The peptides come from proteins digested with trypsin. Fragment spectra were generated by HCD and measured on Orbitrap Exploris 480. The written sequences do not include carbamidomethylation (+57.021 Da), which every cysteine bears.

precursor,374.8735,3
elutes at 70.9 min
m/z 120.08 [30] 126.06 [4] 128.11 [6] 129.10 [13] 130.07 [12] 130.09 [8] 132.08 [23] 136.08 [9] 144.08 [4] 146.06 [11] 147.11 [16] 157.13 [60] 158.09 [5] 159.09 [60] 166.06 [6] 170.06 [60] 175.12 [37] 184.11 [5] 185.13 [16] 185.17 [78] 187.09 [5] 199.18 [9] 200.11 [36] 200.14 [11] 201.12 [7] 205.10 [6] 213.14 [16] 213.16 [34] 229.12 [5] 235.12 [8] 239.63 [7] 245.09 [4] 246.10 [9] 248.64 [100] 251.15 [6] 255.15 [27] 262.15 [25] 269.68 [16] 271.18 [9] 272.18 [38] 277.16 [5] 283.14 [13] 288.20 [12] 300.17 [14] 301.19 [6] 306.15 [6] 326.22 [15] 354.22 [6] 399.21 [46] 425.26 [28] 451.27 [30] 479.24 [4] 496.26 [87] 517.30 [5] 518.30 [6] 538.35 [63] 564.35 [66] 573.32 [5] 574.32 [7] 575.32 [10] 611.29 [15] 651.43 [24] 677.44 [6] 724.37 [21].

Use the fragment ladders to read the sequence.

The neutral mass of the precursor (m/z 374.8735, 3+) is 1121.599 Da.

y ions read from the C-terminal end; the starting point is water plus a proton (19.018):
y1 175.12: +156.10 = R
y2 262.15: +87.03 = S
y3 399.21: +137.06 = H
y4 496.26: +97.05 = P
y5 611.29: +115.03 = D
y6 724.37: +113.08 = L/I
Last y -> MH+ (whole peptide): 398.24 = a gap of unknown composition

Combined: [gap 398.24]LDPHSR. These steps give only the mass of each gap. Any L could be I.

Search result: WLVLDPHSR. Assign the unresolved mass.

398.24 = WLV (calculated 398.232)
Its calculated mass is 1121.598 Da, and the precursor gives 1121.599.

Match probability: 0.99
Labelled peaks: {"158.09": "y(1)-NH3", "159.09": "imm W", "175.12": "y(1)", "200.11": "y(3)^2+", "239.63": "y(4)-H2O^2+", "248.64": "y(4)^2+", "262.15": "y(2)", "272.18": "a(2)", "300.17": "b(2)", "306.15": "y(5)^2+", "399.21": "y(3)", "479.24": "y(4)-NH3", "496.26": "y(4)", "611.29": "y(5)", "724.37": "y(6)"}